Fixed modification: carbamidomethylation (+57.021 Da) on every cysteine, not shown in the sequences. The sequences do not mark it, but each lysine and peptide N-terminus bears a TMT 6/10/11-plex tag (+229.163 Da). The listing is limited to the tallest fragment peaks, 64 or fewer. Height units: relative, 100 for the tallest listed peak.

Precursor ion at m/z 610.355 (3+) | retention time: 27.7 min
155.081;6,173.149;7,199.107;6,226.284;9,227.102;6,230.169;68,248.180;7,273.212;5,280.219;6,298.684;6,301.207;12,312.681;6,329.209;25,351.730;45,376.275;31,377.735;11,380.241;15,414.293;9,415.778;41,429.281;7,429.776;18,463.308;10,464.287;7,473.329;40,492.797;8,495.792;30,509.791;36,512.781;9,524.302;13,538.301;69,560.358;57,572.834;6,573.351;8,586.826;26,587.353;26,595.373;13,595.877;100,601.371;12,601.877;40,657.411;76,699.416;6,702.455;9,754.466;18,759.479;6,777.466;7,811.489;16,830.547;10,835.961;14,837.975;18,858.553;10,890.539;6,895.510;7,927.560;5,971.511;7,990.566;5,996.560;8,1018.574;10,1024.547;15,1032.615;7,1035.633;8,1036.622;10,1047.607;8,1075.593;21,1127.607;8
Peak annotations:
155.081  int GP
230.169  tag ion
329.209  y4^2
351.730  b2^2
376.275  y1
377.735  y5^2
380.241  b3^2
429.776  b4^2
463.308  y2
509.791  b5^2
538.301  b6^2
560.358  y3
586.826  b7^2
657.411  y4
702.455  b2
754.466  y5
759.479  b3
811.489  y6
971.511  y7
1018.574  b5
1047.607  a6
1075.593  b6
1127.607  y9
ID: KDGVCGPPPSK
P(correct): 0.99
Chemical formula: C72[13C]12H140N17[15N]3O22S; Matched intensity: 51%; Backbone bonds with an ion: 9 of 10; From protein: RNA cytosine C(5)-methyltransferase NSUN2 (NSUN2, Q08J23); Location: 498-508; Organism: Homo sapiens

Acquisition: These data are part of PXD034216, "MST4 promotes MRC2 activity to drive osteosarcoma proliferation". Biological source: Homo sapiens. The enzyme used for digestion was trypsin. Instrument and fragmentation method: Orbitrap Fusion, HCD.